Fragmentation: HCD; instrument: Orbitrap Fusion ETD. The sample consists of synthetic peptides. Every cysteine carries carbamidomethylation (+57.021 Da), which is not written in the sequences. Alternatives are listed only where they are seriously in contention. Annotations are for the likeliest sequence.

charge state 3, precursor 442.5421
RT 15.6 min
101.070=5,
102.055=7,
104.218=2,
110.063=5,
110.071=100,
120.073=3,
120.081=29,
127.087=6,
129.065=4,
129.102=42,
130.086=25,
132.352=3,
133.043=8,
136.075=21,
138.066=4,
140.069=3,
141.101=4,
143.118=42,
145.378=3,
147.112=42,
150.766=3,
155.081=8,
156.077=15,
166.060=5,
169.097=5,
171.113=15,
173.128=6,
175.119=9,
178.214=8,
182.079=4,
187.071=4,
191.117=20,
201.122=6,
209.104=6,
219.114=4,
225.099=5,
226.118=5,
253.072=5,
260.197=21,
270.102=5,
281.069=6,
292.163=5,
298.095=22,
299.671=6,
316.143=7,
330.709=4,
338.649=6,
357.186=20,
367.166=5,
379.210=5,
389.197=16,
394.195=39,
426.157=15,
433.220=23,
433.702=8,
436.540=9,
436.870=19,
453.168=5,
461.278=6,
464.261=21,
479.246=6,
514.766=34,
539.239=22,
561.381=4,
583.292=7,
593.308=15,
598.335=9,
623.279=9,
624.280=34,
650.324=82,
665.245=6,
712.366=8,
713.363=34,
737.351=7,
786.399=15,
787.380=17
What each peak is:
  175.119 y1
  464.261 y4
  593.308 y5
  650.324 y6
  787.380 y7
  394.195 y7^2
  479.246 y9^2
  514.766 y10^2
  583.292 y11^2
  389.197 y11^3
  298.095 b2
  426.157 b4
  539.239 b5
  338.649 b6^2
  367.166 b7^2
  133.043 a1
  270.102 a2
  436.540 p-H2O^3
  436.870 p-NH3^3
  101.070 AG-CO internal
  129.065 AG internal
  143.118 GI-CO internal
  171.113 GI internal
  187.071 GE internal
  191.117 AF-CO internal
  209.104 HA internal
  219.114 AF internal
  379.210 HAGI internal
  102.055 Imm-E
  110.071 Imm-H
  120.081 Imm-F
Ranking:
1) CHAGIHGEAFAR [0.99]
Chemical formula: C56H84N20O16S
Calculated mass: 1324.6095 Da
Mass error: -3.8 ppm
Explained intensity: 56%
Measured neutral mass: 1324.604 Da
Peptide ends: one end was not made by the enzyme
Order not fixed by the main ion series: A9-A11